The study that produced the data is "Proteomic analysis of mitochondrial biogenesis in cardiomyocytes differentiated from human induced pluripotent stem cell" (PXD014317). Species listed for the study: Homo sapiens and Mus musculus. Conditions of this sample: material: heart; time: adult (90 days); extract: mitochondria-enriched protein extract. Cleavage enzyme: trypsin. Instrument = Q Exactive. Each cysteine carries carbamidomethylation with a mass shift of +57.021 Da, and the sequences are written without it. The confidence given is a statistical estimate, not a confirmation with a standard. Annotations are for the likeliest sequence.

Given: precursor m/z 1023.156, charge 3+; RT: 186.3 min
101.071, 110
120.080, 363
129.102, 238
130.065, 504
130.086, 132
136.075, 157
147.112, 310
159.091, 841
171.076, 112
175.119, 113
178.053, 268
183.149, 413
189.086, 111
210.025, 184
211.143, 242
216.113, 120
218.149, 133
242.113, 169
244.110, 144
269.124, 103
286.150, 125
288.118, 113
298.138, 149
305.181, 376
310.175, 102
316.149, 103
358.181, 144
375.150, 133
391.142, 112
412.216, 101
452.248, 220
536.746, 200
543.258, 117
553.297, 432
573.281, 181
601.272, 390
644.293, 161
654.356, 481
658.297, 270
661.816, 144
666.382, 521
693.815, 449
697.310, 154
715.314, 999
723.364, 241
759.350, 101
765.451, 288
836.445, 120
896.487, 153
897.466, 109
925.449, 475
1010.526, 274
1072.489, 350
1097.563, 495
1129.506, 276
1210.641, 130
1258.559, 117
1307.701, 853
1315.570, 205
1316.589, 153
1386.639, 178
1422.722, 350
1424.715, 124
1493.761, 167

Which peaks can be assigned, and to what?
120.080 = imm. F | 129.102 = y1-H2O | 130.086 = y1-NH3 | 147.112 = y1 | 159.091 = imm. W | 171.076 = internal-ST-H2O | 183.149 = internal-PL-CO | 189.086 = internal-ST | 211.143 = internal-PL | 216.113 = internal-GW-CO | 218.149 = y2 | 244.110 = internal-GW | 269.124 = b2-NH3 | 286.150 = b2 | 288.118 = internal-TAD | 305.181 = y3 | 358.181 = internal-PLM[+15.9949] | 375.150 = internal-STAD | 391.142 = internal-M[+15.9949]GW | 412.216 = internal-PLSN | 452.248 = y4 | 536.746 = b8²⁺ | 543.258 = internal-PLSNM | 553.297 = y5 | 601.272 = b4 | 654.356 = y12²⁺ | 658.297 = b10²⁺ | 666.382 = y6 | 693.815 = b11²⁺ | 697.310 = b5-H2O | 715.314 = b5 | 765.451 = y7 | 896.487 = y8 | 925.449 = b7 | 1010.526 = y9 | 1072.489 = b8 | 1097.563 = y10 | 1129.506 = b9 | 1210.641 = y11 | 1307.701 = y12 | 1422.722 = y13 | 1493.761 = y14

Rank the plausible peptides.
ERWENPLM[+15.9949]GWASTADPLSNMVLTFSAK (near certain)